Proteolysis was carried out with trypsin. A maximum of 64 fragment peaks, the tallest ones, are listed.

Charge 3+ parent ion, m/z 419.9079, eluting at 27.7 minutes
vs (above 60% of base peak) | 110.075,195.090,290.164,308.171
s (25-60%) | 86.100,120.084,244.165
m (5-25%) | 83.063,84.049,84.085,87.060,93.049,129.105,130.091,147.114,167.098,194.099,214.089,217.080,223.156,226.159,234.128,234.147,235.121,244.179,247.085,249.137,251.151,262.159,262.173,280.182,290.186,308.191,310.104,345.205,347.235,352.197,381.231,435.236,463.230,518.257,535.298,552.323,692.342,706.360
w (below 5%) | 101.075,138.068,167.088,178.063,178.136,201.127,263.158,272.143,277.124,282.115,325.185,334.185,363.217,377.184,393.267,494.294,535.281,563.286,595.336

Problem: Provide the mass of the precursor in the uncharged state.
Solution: Mass (neutral) 1256.702 Da, computed as (m/z − 1.00728) × 3.

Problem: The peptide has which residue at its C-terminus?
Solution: K, that is, lysine.

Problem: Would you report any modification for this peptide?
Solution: No, none to report.

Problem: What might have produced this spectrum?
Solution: HGILNQTLHPK
Confidence: 99%
Runners-up: -

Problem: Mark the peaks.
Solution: 147.114 y1; 244.165 y2; 381.231 y3; 195.090 b2; 308.171 b3; 535.298 b5; 363.217 y3-18; 552.323 y10-17(2+); 290.164 b3-18; 280.182 a3; 334.185 int TLH-18; 352.197 int TLH

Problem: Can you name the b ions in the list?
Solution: b2, b3 and b5.

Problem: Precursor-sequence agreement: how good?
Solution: +2.3 ppm, based on a calculated m/z of 419.9069.